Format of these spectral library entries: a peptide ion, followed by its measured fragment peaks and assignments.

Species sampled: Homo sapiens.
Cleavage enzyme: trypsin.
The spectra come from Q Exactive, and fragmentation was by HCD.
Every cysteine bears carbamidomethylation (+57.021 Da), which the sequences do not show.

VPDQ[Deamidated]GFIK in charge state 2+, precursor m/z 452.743
70.065	38	imm(P)
72.081	37	imm(V)
74.060	8	?
83.061	4	?
84.045	38	?
84.081	34	imm(K-NH3)
86.097	100	imm(L/I)
87.055	4	?
88.039	5	imm(D)
89.060	4	?
92.664	7	?
101.071	5	?
102.055	42	?
110.071	73	?
112.087	5	?
120.081	80	imm(F)
122.081	6	?
127.086	11	?
129.102	39	y1-H2O+
130.050	5	?
130.065	5	?
130.086	29	y1-NH3+
136.075	15	?
147.112	52	y1+
159.091	6	?
169.022	5	?
173.128	15	?
175.119	17	?
177.102	20	?
183.112	5	?
185.091	5	?
185.164	5	?
191.117	14	?
197.127	6	b2+
199.180	5	?
201.123	12	?
205.097	4	?
213.086	7	?
221.128	17	?
233.164	6	?
244.165	13	?
249.123	8	?
253.092	8	?
257.140	5	?
260.196	22	y2+
285.134	13	?
338.159	5	?
343.690	16	?
356.170	7	?
364.728	6	?
402.246	6	?
402.713	8	?
403.208	17	y7++
407.264	6	y3+
471.193	5	?
508.311	6	?
509.314	9	?
549.317	19	?
586.237	5	?
660.361	8	?
686.367	5	?
708.355	10	y6+
789.447	6	?
805.409	5	y7+
Reliability: 95%

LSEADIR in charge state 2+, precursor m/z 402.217
56.050	3	?
60.045	3	imm(S)
61.011	2	?
70.066	11	?
72.081	9	?
74.060	2	?
76.705	2	?
84.045	6	imm(E-H2O)
84.081	10	?
86.097	100	imm(L/I)
87.056	2	?
92.665	4	?
101.071	2	?
102.055	7	imm(E)
104.053	7	?
110.071	11	?
112.087	2	imm(R-NH3)
114.091	4	?
115.087	2	?
116.016	2	?
120.081	9	?
125.107	3	?
129.102	14	?
130.086	5	?
133.043	3	?
136.076	9	?
147.113	5	?
155.081	3	?
155.118	2	?
156.077	3	?
157.134	2	?
158.092	2	y1-NH3+
166.061	2	?
171.077	2	?
173.129	19	a2+
175.119	18	y1+
183.076	2	?
183.113	4	b2-H2O+
189.087	5	int(SE-CO)
199.071	2	int(SE-H2O)
201.123	11	b2+
217.082	4	int(SE)
233.165	3	?
238.622	2	?
248.161	3	?
251.150	2	?
271.177	2	y2-NH3+
283.140	2	?
288.203	59	y2+
298.102	3	?
307.144	3	?
331.208	5	?
351.631	2	?
446.269	2	?
458.248	3	?
474.265	8	y4+
539.181	2	?
545.256	2	?
585.295	3	y5-H2O+
603.310	16	y5+
652.261	2	?
672.328	4	y6-H2O+
690.341	38	y6+
700.322	3	?
Reliability: 98%